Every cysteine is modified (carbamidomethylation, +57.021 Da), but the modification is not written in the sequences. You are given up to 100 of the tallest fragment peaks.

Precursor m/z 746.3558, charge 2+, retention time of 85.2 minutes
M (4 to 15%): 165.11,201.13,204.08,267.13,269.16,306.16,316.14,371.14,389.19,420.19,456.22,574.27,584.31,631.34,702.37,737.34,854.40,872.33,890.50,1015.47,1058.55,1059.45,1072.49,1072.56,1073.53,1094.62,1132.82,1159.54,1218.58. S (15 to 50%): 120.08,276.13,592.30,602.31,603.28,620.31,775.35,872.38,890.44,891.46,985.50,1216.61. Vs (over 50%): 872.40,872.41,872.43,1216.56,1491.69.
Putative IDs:
1) FQGSSLPPGWEMR (confidence 0.99)
PTMs: none; Elemental formula: C67H98N18O19S; Calculated monoisotopic mass: 1490.6976 Da; Matched intensity: 37%; From protein: E3 ubiquitin-protein ligase (D915_007478, A0A4E0R1D9); Protein positions: 419-431; Observed mass: 1490.697 Da; Residues whose order the peaks leave open: F1-Q2, P8-E11, M12-R13
Assigned peaks: 120.08 (imm F), 276.13 (b2), 306.16 (y2), 420.19 (b4), 603.28 (b6-NH3), 620.31 (b6), 737.34 (precursor-H2O++), 775.35 (y6), 854.40 (b9-NH3), 872.41 (y7), 985.50 (y8), 1159.54 (y10), 1216.56 (y11)

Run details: The sample under study is from Fasciola hepatica. Recorded for this sample: material: extracellular vesicles from excretory-secretory products; time: adult stage, 5 h culture; extract: gravity flow dialysis isolation. Proteins were subjected to digestion with trypsin.